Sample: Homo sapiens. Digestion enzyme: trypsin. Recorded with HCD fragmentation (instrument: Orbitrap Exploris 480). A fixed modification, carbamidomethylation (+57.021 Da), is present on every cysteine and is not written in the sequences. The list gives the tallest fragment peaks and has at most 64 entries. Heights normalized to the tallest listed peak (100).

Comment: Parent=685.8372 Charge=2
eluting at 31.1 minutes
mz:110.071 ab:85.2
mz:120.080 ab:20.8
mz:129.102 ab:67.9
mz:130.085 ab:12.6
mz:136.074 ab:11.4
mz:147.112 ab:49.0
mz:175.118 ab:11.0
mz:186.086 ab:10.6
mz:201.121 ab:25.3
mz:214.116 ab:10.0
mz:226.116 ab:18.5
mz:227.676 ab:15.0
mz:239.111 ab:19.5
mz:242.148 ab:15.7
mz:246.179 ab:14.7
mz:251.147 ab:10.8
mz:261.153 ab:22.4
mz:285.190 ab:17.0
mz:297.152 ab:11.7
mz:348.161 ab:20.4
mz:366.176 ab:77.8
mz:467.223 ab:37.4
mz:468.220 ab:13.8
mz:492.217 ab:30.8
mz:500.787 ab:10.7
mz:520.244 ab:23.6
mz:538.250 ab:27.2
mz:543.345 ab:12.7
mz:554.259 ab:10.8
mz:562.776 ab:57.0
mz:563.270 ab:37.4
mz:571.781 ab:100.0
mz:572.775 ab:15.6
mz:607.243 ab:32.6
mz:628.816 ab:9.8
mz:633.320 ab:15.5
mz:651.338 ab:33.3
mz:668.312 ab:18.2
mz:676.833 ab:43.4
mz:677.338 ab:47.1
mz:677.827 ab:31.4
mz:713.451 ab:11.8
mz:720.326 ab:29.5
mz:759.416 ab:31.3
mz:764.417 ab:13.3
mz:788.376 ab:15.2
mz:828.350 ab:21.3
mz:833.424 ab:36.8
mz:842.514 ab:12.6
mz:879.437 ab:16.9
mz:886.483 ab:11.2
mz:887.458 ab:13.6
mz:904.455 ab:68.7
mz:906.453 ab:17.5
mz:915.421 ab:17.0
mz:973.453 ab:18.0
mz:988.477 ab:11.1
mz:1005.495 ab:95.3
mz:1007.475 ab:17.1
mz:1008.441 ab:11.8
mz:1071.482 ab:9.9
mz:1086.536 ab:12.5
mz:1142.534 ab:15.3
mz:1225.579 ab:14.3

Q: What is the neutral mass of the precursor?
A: It is 1369.660 Da, since (m/z − 1.00728) × 2 gives that value.

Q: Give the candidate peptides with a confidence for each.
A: {"DIHTALLDCANK": "99%"}

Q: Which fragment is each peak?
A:
* 147.11 = y1 +K
* 261.15 = y2 +N
* 492.22 = y4 +CA
* 607.24 = y5 +D
* 720.33 = y6 +L
* 833.42 = y7 +L
* 904.46 = y8 +A
* 1005.50 = y9 +T
* 1142.53 = y10 +H
* 571.78 = y10++
* 366.18 = b3 +DIH
* 467.22 = b4 +T
* 538.25 = b5 +A
* 651.34 = b6 +L
* 764.42 = b7 +L
* 879.44 = b8 +D
* 520.24 = b9++ +C
* 129.10 = y1-H2O
* 130.09 = y1-NH3
* 988.48 = y9-NH3
* 562.78 = y10-H2O++
* 563.27 = y10-NH3++
* 348.16 = b3-H2O
* 633.32 = b6-H2O
* 201.12 = a2
* 676.83 = parent-H2O++
* 677.34 = parent-NH3++
* 186.09 = internal AN
* 239.11 = internal HT
* 251.15 = internal IH
* 110.07 = immonium H

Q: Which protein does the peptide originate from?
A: Mediator of RNA polymerase II transcription subunit 29 (MED29, Q9NX70), residues 173 to 184.